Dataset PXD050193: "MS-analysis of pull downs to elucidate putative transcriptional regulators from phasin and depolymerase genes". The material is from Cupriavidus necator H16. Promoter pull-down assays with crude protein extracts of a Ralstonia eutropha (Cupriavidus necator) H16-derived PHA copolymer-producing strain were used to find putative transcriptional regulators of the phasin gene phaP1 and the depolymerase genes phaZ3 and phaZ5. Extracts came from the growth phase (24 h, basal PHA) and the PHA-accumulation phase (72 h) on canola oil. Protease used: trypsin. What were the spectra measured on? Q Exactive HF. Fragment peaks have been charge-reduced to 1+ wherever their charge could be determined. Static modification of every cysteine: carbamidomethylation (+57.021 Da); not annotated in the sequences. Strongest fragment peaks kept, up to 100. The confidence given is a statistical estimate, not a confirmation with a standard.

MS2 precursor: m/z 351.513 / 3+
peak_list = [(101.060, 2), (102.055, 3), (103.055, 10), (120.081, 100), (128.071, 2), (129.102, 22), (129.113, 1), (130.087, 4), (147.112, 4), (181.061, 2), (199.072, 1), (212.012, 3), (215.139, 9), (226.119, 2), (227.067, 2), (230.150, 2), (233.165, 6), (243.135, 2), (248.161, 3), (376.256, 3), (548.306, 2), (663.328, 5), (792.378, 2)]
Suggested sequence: FLEDGDKTK, secure, 99%
Elemental formula: C46H73N11O17; Monoisotopic mass: 1051.5186 Da; Bond coverage: 6 of 8; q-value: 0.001; Organism: Cupriavidus necator; Order taken from the database: F1-L2, G5-D6
Annotation:
102.055 → imm. E
120.081 → imm. F
129.102 → y(1)-H2O
130.087 → y(1)-NH3
147.112 → y(1)
215.139 → int. LE-CO
230.150 → y(2)-H2O
233.165 → a(2)
243.135 → int. LE
248.161 → y(2)
376.256 → y(3)
548.306 → y(5)
663.328 → y(6)
792.378 → y(7)